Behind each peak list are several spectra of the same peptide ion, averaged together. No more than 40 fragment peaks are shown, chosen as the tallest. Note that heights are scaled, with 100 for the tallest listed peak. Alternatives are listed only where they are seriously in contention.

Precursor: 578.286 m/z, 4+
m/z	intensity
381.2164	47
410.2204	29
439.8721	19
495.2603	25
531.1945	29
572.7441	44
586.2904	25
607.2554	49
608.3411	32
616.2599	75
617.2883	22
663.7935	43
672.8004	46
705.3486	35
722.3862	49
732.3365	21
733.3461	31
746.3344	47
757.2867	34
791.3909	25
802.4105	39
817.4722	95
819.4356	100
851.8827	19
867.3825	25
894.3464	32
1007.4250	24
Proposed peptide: HDFMPEHIHSLFPNLNPHK (99%)
Modifications: none
Formula: C106H152N30O27S
Calculated monoisotopic mass: 2309.1164 Da
Annotation:
- 381.2164: y3 +PHK
- 495.2603: y4 +N
- 608.3411: y5 +L
- 722.3862: y6 +N
- 819.4356: y7 +P
- 410.2204: y7++
- 531.1945: b4
- 757.2867: b6 +PE
- 894.3464: b7 +H
- 1007.4250: b8 +I
- 572.7441: b9++ +H
- 616.2599: b10++ +S
- 672.8004: b11++ +L
- 746.3344: b12++ +F
- 851.8827: b14++ +PN
- 802.4105: y7-NH3
- 607.2554: b10-H2O++
- 663.7935: b11-H2O++

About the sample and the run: Sample origin: Zea mays. Fragmentation technique: CID.